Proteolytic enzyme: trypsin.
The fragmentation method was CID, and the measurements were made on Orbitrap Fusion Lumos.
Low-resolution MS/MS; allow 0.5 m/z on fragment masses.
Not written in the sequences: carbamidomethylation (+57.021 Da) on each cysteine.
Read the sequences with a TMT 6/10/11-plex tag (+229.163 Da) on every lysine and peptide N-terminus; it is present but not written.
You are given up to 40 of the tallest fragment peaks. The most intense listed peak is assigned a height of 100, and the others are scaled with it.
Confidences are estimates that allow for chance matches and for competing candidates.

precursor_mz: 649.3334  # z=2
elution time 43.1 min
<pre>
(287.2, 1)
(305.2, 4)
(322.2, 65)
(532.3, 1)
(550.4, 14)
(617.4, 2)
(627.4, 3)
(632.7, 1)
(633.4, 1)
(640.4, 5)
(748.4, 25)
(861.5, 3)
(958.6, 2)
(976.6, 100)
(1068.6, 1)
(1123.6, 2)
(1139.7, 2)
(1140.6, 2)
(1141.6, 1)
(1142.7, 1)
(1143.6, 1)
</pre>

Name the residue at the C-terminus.
Residue: arginine (R).

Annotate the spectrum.
- 322.2: y2 +FR
- 550.4: y4 +LD
- 633.4: b5
- 748.4: b6 +D
- 861.5: b7 +L
- 976.6: b8 +D
- 1123.6: b9 +F
- 305.2: y2-NH3
- 640.4: precursor-H2O++

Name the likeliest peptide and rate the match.
* GSGTTDLDFR 0.99

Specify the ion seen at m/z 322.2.
The signal at m/z 322.2 is annotated y2: the last 2 residues (FR), charge 1+.